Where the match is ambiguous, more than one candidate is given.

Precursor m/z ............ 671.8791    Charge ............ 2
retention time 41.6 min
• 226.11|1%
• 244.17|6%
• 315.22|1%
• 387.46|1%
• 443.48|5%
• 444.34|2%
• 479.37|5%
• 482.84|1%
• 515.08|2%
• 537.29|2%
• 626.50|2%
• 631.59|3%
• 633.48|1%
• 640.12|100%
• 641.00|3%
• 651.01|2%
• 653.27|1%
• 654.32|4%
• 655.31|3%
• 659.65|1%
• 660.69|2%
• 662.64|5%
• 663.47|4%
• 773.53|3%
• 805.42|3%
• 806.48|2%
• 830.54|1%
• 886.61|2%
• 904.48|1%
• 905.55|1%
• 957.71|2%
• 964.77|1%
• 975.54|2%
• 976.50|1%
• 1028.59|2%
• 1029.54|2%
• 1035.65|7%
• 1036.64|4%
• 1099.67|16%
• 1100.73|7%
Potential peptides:
  RM(ox)EIGAVIAAAPK, probable
Molecular formula: C58H103N17O17S; Precursor error: -0.2 ppm; Share of listed intensity explained: 19%; Cleavages seen: 5 of 12; Measured neutral mass: 1341.744 Da
Marked peaks: 244.17 (y2), 479.37 (b9++), 773.53 (b7), 886.61 (b8), 1028.59 (b10), 1029.54 (b10 M+1), 1099.67 (b11), 1100.73 (b11 M+1)

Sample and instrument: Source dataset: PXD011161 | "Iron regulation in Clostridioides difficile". Sample organism: Clostridioides difficile 050-P50-2011. Conditions of this sample: material: cells (cytoplasmic proteome); genotype: wild type; treatment: low iron; dose: 0.2 µM iron; time: exponential growth phase; medium: Clostridium difficile minimal medium (CDMM). Digestion protease: trypsin. Fragmentation: CID; instrument: LTQ Orbitrap Elite. The fragment scans are low resolution (about ±0.5 m/z).